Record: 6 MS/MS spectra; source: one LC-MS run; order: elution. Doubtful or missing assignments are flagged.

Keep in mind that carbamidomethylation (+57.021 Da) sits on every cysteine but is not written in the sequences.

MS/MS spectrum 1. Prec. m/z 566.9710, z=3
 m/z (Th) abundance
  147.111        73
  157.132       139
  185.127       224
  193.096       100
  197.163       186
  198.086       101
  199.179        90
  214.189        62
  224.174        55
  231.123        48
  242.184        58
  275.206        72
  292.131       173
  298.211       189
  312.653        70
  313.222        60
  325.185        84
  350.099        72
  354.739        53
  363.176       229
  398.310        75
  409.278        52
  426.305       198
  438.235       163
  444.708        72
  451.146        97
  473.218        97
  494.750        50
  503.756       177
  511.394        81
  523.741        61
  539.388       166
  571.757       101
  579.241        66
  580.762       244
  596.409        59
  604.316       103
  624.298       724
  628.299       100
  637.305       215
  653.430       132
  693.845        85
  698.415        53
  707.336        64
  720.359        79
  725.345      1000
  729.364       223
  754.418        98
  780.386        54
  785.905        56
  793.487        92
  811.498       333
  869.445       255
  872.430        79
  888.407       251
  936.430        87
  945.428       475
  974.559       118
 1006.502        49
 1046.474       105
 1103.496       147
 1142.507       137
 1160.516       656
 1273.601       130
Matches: no peptide assigned

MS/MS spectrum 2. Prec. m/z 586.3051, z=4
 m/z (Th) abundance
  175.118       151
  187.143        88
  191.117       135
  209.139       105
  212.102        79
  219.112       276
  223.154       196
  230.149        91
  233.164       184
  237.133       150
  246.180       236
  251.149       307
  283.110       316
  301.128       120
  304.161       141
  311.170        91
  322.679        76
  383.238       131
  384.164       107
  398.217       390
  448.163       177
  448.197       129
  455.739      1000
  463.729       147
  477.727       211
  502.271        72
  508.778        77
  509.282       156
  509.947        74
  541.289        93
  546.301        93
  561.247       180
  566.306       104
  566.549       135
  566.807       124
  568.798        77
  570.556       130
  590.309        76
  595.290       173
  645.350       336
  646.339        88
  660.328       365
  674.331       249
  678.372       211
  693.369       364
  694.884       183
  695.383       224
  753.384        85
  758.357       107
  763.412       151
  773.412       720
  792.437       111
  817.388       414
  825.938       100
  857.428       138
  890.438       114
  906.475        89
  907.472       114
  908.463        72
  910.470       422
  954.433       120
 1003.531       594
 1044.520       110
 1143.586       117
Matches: no confident match

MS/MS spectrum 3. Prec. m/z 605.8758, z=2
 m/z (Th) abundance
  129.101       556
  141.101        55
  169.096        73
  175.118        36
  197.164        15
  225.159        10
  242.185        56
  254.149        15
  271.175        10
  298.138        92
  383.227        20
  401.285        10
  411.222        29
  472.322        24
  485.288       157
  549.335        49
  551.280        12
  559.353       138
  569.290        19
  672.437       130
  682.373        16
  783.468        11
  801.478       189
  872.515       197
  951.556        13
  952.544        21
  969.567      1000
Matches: {"LKLQELKNPK": "toss-up"}
Assigned peaks:
- y1-H2O, 129.10
- b2-NH3, 225.16
- b2, 242.19
- y8 2+, 485.29
- y9 2+, 549.34
- y8-H2O, 951.56
- y8-NH3, 952.54
- y8, 969.57

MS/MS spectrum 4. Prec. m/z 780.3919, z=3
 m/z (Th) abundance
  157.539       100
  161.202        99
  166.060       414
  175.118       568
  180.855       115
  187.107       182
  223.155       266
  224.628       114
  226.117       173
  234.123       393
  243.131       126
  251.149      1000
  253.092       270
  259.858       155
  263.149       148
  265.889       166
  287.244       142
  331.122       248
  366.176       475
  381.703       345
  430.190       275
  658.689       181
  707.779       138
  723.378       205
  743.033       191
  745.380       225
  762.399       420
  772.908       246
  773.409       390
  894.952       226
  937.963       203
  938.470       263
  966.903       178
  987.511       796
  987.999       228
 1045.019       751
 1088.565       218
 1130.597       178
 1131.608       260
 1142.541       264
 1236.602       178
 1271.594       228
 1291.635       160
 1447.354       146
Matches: unassigned

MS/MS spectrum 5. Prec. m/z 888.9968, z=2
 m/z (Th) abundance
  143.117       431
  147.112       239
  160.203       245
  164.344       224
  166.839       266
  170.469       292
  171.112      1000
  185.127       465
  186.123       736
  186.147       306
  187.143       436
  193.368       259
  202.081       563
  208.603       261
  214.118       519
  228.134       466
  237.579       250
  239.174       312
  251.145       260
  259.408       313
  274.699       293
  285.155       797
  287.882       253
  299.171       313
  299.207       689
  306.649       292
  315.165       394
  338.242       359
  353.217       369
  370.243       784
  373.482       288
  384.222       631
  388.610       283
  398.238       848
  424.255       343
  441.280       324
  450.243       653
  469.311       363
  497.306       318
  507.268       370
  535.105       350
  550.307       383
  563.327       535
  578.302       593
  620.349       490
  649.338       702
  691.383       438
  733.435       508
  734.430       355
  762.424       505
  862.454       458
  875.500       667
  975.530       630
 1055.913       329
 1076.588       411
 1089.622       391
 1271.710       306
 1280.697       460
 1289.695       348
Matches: unassigned

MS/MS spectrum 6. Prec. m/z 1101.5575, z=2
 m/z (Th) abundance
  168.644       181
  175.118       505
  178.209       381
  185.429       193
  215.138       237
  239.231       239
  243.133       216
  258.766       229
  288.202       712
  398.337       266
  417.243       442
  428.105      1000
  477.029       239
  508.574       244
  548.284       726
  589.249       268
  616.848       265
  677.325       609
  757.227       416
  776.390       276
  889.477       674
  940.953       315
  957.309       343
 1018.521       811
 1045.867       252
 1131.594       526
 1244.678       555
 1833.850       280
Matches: unknown

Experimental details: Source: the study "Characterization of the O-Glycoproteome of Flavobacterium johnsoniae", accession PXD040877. This one is from Flavobacterium johnsoniae UW101. The sample: strain: UW101; material: soluble fraction; extract: SDS-PAGE gel bands, trypsin digest. Digested with trypsin. Acquired on Orbitrap Fusion Lumos.